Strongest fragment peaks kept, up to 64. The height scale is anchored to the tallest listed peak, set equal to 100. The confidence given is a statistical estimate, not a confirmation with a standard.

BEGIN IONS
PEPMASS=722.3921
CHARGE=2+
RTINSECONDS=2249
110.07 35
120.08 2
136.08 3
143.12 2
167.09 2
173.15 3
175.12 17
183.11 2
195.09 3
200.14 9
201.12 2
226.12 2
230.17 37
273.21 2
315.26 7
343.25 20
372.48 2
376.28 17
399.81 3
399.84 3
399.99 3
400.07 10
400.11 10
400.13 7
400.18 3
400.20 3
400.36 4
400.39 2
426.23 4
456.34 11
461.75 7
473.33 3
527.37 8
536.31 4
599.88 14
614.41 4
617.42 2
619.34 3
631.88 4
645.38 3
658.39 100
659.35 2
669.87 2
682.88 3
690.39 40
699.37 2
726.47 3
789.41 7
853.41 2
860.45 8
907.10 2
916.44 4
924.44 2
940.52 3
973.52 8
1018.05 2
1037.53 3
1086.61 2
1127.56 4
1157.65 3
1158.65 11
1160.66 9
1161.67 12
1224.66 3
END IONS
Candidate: [TMT6plex]-LLASM[Oxidation]M[Oxidation]C[Carbamidomethyl]K[TMT6plex], 90%
Mods: a TMT 6/10/11-plex tag on the N-terminus, oxidation on M5, oxidation on M6, carbamidomethylation on C7 and a TMT 6/10/11-plex tag on K8
Calculated mass: 1442.7701 Da
Explained intensity: 30%
Cleavages seen: 6 of 7
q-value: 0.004
Protein match: Phosphoribosyl pyrophosphate synthase-associated protein 2 (Prpsap2, O08618)
Location: 129-136
Species: Rattus norvegicus
Neutral mass: 1442.770 Da
Identified fragments:
| m/z | ion |
|---|---|
| 376.28 | y1 |
| 536.31 | y2 |
| 343.25 | b1 |
| 456.34 | b2 |
| 527.37 | b3 |
| 614.41 | b4 |
| 619.34 | y3-CH4SO |
| 853.41 | y5-CH4SO |
| 1037.53 | y7-CH4SO |
| 315.26 | a1 |
| 690.39 | parent-CH4SO^2 |
| 230.17 | cleaved tag |

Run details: Organism of origin: Rattus norvegicus. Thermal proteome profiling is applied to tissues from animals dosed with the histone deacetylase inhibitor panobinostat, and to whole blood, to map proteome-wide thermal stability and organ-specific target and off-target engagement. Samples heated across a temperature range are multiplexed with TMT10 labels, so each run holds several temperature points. The digesting enzyme was trypsin. These are HCD spectra acquired on Q Exactive.